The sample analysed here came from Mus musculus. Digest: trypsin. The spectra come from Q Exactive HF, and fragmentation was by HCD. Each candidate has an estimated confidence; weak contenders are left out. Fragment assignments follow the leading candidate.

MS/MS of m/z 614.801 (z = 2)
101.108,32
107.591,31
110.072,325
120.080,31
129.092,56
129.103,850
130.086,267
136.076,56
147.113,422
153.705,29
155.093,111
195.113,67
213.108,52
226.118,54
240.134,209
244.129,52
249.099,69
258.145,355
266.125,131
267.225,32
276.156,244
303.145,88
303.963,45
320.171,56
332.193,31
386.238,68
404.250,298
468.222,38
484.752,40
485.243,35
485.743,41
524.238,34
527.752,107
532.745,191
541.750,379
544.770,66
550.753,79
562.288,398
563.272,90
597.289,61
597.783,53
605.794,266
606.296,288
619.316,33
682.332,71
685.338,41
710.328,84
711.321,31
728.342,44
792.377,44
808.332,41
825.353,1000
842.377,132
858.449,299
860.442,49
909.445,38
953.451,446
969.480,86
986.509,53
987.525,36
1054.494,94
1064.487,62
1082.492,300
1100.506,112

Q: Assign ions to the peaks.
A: y1 147.113, y2 276.156, y3 404.250, b2 320.171, b5 710.328, b6 825.353, b7 953.451, b8 1082.492, b8^2+ 541.750, y1-H2O 129.103, y1-NH3 130.086, y2-H2O 258.145, y3-H2O 386.238, b2-NH3 303.145, b6-NH3 808.332, b7-H2O^2+ 468.222, b8-H2O 1064.487, b8-H2O^2+ 532.745, a5 682.332, a8 1054.494, p-H2O^2+ 605.794, internal DK 244.129, immonium K 101.108, immonium F 120.080, immonium Y 136.076, p-H2O^2+ M+1 606.296

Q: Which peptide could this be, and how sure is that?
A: YRENFDKEK
Estimated confidence: 0.99

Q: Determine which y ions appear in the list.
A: y1, y2 and y3.

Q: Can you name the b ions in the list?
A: b2, b5, b6, b7 and b8.